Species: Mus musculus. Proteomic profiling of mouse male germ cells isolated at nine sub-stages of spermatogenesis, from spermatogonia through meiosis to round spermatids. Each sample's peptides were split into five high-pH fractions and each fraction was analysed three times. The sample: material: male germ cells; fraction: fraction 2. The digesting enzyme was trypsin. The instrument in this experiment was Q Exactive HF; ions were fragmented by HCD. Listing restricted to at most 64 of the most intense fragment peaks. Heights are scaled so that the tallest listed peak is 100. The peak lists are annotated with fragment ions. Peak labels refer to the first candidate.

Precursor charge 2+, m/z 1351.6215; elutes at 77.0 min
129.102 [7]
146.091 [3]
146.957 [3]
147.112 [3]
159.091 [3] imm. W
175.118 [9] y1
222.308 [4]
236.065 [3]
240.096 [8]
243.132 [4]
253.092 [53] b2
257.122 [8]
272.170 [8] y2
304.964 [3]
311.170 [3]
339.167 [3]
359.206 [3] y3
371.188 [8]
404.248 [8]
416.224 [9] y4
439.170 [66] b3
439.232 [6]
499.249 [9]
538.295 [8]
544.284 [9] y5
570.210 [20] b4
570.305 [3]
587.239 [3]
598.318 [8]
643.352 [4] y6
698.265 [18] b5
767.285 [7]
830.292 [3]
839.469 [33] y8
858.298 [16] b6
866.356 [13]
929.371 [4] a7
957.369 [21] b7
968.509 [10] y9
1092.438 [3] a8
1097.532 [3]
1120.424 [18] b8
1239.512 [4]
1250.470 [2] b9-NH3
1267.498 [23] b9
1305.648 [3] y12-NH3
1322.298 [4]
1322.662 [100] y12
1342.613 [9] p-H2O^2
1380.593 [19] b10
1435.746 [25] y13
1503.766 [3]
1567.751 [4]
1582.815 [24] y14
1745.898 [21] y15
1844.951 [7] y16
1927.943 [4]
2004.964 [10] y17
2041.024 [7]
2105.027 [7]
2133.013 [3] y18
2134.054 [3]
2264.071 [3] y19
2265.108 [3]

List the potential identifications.
1. DHWMQC(cam)VYFLPQEEPVVQGSPR | 0.99